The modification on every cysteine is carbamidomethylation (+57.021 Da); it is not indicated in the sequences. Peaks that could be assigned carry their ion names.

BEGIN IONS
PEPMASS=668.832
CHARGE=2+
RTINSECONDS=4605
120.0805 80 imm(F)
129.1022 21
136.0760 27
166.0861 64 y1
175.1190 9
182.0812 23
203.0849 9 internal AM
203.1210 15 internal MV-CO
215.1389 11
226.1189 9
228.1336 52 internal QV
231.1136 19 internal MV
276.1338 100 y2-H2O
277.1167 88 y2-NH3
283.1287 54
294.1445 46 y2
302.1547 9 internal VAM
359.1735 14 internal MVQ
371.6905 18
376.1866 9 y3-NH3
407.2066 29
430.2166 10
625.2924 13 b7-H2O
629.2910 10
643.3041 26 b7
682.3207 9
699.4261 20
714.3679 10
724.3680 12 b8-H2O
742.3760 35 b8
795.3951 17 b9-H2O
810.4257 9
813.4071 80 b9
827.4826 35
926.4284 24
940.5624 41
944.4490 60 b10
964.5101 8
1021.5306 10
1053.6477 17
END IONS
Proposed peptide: IGADGTQVAMVQF 99%
Matched intensity: 65%
Bonds covered: 6 of 12
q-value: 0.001
Specificity: one end was not made by the enzyme
Order taken from the database: I1-Q7

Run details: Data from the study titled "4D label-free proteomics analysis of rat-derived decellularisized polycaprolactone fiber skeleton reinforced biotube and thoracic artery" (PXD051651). The sample analysed here came from Rattus norvegicus. Conditions of this sample: material: decellularized polycaprolactone fiber reinforced biotube. Enzyme: trypsin. How were the spectra acquired? On Orbitrap Fusion, using HCD.